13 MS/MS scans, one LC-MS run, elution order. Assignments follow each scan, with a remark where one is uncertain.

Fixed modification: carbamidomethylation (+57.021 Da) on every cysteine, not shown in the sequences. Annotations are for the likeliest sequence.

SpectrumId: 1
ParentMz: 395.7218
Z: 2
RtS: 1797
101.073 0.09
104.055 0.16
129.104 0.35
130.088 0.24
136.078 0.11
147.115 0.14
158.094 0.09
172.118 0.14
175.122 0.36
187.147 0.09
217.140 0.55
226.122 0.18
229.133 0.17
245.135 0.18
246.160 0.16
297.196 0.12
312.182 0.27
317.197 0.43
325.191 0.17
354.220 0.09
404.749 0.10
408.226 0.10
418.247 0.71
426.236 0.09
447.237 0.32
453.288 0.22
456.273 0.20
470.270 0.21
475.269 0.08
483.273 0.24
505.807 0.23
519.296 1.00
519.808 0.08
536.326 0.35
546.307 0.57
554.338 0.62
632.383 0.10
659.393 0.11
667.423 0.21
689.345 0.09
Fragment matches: 104.055 = Imm-M, 158.094 = y1-NH3, 175.122 = y1, 217.140 = a2, 245.135 = b2, 447.237 = y4, 546.307 = y5, 659.393 = y6
Sequence: MLVSANR - 0.95
Modifications: none | Molecular formula: C32H59N11O10S | Bond coverage: 4 of 6 | Order not fixed by the main ion series: S4-N6
Further peaks fit a co-eluting peptide: KPGAVTITTAAR [z=3] - 246.160 = y2, 317.197 = y3, 354.220 = b4, 418.247 = y4, 453.288 = b5, 519.296 = y5, 554.338 = b6, 632.383 = y6, 667.423 = b7

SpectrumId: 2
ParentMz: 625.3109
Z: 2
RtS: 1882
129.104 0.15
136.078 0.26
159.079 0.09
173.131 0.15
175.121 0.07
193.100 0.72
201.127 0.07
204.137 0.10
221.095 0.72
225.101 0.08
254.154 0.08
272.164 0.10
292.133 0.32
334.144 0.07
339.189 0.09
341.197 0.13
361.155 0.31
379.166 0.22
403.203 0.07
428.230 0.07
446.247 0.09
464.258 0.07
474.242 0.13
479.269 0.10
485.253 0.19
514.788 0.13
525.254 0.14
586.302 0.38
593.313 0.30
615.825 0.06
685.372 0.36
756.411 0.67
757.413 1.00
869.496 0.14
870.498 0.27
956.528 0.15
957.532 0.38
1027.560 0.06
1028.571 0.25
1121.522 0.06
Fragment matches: 175.121 = y1, 1121.522 = y9
Sequence: KGEWIQM[Oxidation]ADR - 0.60; else something else - 0.40

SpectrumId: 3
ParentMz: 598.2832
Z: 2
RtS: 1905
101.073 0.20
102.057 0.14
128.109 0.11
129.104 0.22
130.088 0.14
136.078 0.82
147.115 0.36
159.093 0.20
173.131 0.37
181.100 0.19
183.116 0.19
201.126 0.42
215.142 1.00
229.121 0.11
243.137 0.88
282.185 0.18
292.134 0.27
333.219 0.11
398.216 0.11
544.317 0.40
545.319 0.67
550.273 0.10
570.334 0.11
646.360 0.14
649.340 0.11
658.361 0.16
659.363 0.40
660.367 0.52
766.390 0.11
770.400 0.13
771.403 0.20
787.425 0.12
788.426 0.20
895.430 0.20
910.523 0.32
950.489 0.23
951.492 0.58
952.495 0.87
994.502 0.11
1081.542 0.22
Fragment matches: 102.057 = a1, 130.088 = y1-NH3, 147.115 = y1, 159.093 = Imm-W, 333.219 = y3, 646.360 = y6
Sequence: ESWM[Oxidation]NQASVK - 0.90
Modifications: oxidation on M4 | Molecular formula: C50H78N14O18S | Bond coverage: 3 of 9 | Order not fixed by the main ion series: E1-M4, N5-A7, S8-V9

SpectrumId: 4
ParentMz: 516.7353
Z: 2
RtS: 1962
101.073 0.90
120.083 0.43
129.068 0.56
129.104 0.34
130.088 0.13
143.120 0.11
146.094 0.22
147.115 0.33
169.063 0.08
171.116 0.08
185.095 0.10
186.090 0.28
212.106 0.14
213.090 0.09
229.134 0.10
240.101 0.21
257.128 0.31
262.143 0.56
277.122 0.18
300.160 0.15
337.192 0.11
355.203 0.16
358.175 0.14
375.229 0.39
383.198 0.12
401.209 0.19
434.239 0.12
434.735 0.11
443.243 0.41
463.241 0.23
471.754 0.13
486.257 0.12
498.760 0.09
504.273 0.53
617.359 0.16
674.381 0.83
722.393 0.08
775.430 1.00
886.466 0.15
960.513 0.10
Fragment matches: 130.088 = y1-NH3, 147.115 = y1, 169.063 = b2-H2O
Sequence: GENAYGYMK - 0.60; else something else - 0.40

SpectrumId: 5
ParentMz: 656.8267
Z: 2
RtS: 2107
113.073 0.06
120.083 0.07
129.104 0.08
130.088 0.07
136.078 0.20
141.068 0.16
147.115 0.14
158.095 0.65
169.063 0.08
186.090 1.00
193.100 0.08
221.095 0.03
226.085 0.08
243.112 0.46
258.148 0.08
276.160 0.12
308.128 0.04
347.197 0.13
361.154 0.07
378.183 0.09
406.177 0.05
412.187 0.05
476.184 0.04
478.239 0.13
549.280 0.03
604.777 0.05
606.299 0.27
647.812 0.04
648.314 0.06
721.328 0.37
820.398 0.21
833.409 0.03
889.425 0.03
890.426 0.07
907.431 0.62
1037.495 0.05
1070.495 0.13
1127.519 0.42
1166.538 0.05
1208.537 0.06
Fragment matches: 120.083 = Imm-F, 129.104 = y1-H2O, 130.088 = y1-NH3, 147.115 = y1, 258.148 = y2-H2O, 276.160 = y2, 648.314 = precursor-NH3++, 833.409 = b7, 890.426 = b8, 1037.495 = b9, 1166.538 = b10
Sequence: NRNETFAGFEK - 0.90
Modifications: none | Molecular formula: C57H85N17O19 | Bond coverage: 4 of 10 | Order not fixed by the main ion series: N1-A7
Further peaks fit a co-eluting peptide: NAGYSVDGAMAEK [z=2] - 186.090 = b2, 243.112 = b3, 347.197 = y3, 406.177 = b4, 478.239 = y4, 549.280 = y5, 606.299 = y6, 721.328 = y7, 820.398 = y8, 907.431 = y9, 1070.495 = y10, 1127.519 = y11

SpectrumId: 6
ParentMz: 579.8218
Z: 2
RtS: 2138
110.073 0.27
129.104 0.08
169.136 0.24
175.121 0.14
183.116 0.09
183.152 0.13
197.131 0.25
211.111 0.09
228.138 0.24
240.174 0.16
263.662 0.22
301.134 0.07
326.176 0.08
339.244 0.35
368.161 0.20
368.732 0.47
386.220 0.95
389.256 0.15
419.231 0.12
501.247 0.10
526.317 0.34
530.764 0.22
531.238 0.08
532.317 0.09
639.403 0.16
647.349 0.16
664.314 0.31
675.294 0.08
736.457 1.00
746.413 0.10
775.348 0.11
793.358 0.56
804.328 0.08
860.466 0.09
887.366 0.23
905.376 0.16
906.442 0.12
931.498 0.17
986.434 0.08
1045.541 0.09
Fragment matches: 129.104 = y1-H2O, 211.111 = b2-NH3, 228.138 = b2, 419.231 = y4, 532.317 = y5, 647.349 = y6, 746.413 = y7, 860.466 = y8, 931.498 = y9, 1045.541 = y10
Sequence: INANVDLSANK - 0.90
Modifications: none | Molecular formula: C48H83N15O18 | Bond coverage: 7 of 10 | Order not fixed by the main ion series: S8-K11

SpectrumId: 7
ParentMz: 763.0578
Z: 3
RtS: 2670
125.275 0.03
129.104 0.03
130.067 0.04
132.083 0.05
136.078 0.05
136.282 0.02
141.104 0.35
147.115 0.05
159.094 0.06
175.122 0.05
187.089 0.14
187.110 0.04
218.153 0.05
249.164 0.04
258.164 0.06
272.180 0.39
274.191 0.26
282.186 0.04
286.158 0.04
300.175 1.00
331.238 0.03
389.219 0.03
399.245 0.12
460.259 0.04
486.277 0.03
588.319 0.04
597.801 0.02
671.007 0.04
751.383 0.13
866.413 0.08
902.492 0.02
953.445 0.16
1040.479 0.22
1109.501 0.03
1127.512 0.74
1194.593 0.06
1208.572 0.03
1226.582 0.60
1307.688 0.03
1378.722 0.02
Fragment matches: 136.078 = Imm-Y, 175.122 = y1, 249.164 = a2
Sequence: YLPSQTNAVVSITQMHGGNNR - 0.60; else something else - 0.40

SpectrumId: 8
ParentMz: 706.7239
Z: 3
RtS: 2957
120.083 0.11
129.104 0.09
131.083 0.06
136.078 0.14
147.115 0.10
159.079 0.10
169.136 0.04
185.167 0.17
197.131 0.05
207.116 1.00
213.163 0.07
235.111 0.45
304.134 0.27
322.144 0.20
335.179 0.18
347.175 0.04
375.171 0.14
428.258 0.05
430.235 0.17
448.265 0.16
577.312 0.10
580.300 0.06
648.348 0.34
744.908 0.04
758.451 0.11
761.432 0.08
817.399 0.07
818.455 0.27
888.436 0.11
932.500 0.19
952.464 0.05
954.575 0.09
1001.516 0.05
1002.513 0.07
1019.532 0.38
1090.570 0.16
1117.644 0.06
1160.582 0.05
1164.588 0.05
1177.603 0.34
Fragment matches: 129.104 = y1-H2O, 136.078 = Imm-Y, 147.115 = y1, 428.258 = b9++, 430.235 = y4, 758.451 = b8, 817.399 = y7, 888.436 = y8, 954.575 = b10, 1001.516 = y9, 1002.513 = y9 iso1, 1117.644 = b11, 1164.588 = y10
Sequence: KISTTAGVPVYIANCLPADK - 0.90
Modifications: only the fixed ones | Molecular formula: C94H156N24O29S | Bond coverage: 8 of 19 | Order not fixed by the main ion series: K1-V8, N14-L16, P17-D19

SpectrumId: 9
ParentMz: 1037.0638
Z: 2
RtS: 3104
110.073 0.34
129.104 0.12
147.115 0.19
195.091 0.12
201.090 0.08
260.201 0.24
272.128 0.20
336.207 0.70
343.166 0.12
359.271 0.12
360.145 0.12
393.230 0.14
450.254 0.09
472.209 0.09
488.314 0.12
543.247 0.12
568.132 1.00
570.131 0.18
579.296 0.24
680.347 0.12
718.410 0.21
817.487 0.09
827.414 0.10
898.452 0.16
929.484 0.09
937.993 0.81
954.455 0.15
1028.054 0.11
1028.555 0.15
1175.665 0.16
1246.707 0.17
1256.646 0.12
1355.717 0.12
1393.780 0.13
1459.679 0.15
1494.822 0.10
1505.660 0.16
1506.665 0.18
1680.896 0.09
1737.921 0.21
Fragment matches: 110.073 = Imm-H, 129.104 = y1-H2O, 147.115 = y1, 195.091 = internal-HG, 260.201 = y2, 336.207 = b3, 359.271 = y3, 360.145 = internal-TEE, 393.230 = b4, 450.254 = b5, 488.314 = y4, 579.296 = b6, 680.347 = b7, 718.410 = y6, 817.487 = y7, 827.414 = b8, 898.452 = b9, 929.484 = y18-NH3++, 937.993 = y18++, 1028.054 = precursor-H2O++, 1028.555 = precursor-NH3++, 1175.665 = y11, 1246.707 = y12, 1256.646 = b13, 1355.717 = b14, 1393.780 = y13, 1494.822 = y14, 1680.896 = y16, 1737.921 = y17
Sequence: VVHGGETFASSALVTEEVLK - 0.99
Modifications: none | Molecular formula: C92H149N23O31 | Bond coverage: 14 of 19 | Order not fixed by the main ion series: S10-L13, T15-E16

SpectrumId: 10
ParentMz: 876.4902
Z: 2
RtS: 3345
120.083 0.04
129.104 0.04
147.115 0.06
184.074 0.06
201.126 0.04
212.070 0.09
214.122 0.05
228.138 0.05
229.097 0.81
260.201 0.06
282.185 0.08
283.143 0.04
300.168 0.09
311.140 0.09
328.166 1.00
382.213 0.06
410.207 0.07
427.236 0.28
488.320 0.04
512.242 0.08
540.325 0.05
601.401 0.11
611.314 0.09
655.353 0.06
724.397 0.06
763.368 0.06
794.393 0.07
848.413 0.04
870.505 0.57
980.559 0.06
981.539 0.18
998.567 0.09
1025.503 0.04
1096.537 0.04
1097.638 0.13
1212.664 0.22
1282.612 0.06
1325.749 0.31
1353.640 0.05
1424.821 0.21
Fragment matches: 129.104 = y1-H2O, 147.115 = y1, 212.070 = b2-NH3, 214.122 = internal-NV, 228.138 = internal-VQ, 229.097 = b2, 260.201 = y2, 283.143 = internal-QPG, 300.168 = a3, 311.140 = b3-NH3, 328.166 = b3, 382.213 = internal-VQPG, 410.207 = b4-NH3, 427.236 = b4, 488.320 = y4, 512.242 = internal-PGDLE, 540.325 = b5, 601.401 = y5, 611.314 = internal-PGDLEV, 655.353 = b6, 870.505 = y8, 980.559 = y9-H2O, 981.539 = y9-NH3, 998.567 = y9, 1097.638 = y10, 1212.664 = y11, 1325.749 = y12, 1424.821 = y13
Sequence: NNVVLDVQPGDLEVIK - 0.99
Modifications: none | Molecular formula: C77H130N20O26 | Bond coverage: 11 of 15 | Order not fixed by the main ion series: P9-D11, E13-V14

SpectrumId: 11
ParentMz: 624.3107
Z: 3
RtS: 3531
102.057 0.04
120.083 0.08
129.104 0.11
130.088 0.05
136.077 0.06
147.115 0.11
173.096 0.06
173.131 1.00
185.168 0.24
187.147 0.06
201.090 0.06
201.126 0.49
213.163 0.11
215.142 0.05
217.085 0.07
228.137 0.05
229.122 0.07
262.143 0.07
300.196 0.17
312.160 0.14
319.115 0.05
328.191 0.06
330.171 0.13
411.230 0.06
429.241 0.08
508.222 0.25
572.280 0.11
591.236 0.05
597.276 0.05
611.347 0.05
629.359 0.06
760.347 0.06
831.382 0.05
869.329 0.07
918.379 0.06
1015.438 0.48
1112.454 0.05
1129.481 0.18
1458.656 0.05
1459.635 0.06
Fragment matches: 102.057 = Imm-E, 120.083 = Imm-F, 129.104 = y1-H2O, 130.088 = y1-NH3, 136.077 = Imm-Y, 147.115 = y1, 173.096 = a2, 201.090 = b2, 411.230 = b4, 597.276 = y5, 760.347 = y6, 831.382 = y7
Sequence: AEPLSVTAAEAAYGDMFK - 0.90
Modifications: none | Molecular formula: C83H127N19O28S | Bond coverage: 6 of 17 | Order not fixed by the main ion series: A1-E2, P3-L4, S5-A11, G14-F17

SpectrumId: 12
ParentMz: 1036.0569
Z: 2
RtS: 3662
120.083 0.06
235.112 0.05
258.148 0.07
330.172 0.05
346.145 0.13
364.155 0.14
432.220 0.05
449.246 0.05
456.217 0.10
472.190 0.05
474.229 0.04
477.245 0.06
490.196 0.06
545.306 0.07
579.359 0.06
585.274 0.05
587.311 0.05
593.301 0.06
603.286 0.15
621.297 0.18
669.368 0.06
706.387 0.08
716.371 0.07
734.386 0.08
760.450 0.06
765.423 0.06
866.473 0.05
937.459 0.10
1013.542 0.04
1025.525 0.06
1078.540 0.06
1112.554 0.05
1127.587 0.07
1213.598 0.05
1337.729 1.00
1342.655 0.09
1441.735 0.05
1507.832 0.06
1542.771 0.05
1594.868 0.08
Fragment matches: 120.083 = Imm-F, 235.112 = b2, 258.148 = internal-ISG, 330.172 = internal-SEI, 346.145 = b3-H2O, 364.155 = b3, 449.246 = a4, 477.245 = b4, 579.359 = y5, 593.301 = a6, 603.286 = b6-H2O, 621.297 = b6, 669.368 = y12++, 706.387 = a7, 716.371 = b7-H2O, 734.386 = b7, 765.423 = y7, 866.473 = y8, 1013.542 = y9, 1127.587 = y10, 1337.729 = y12, 1507.832 = y14, 1594.868 = y15
Sequence: FSEISGIPINFTGEGYVLK - 0.99
Modifications: none | Molecular formula: C97H147N21O29 | Bond coverage: 11 of 18 | Order not fixed by the main ion series: F1-S2, P8-I9, G13-E14, G15-K19
Further peaks fit a co-eluting peptide: LGMQTTVETSPFFEAWTK [z=2] - 1025.525 = y8, 1112.554 = y9, 1213.598 = y10, 1342.655 = y11, 1542.771 = y13

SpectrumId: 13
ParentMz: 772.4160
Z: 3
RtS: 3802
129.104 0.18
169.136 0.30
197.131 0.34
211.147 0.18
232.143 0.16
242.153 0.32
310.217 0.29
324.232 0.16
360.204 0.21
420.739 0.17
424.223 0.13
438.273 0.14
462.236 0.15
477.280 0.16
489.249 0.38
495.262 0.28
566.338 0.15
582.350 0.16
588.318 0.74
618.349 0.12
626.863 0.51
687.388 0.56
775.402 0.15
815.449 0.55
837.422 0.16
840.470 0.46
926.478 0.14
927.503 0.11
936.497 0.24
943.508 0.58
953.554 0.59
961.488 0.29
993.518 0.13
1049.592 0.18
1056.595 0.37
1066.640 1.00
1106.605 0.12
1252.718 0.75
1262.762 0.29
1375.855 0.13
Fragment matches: 462.236 = y4, 775.402 = y7, 927.503 = b8, 961.488 = y8
Sequence: LNRLEEATLNSIWDVVSNNK - 0.60; else something else - 0.40

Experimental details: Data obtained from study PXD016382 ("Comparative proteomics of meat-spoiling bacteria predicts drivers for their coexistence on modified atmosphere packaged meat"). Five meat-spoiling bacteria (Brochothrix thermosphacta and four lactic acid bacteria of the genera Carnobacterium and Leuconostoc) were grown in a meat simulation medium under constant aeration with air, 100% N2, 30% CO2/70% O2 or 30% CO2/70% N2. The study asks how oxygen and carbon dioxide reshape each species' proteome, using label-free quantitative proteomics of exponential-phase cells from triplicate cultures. The sample: material: bacterial cells; medium: meat simulation medium; time: exponential growth phase. Protein cleavage by trypsin. Instrument and fragmentation method: Q Exactive HF-X, HCD.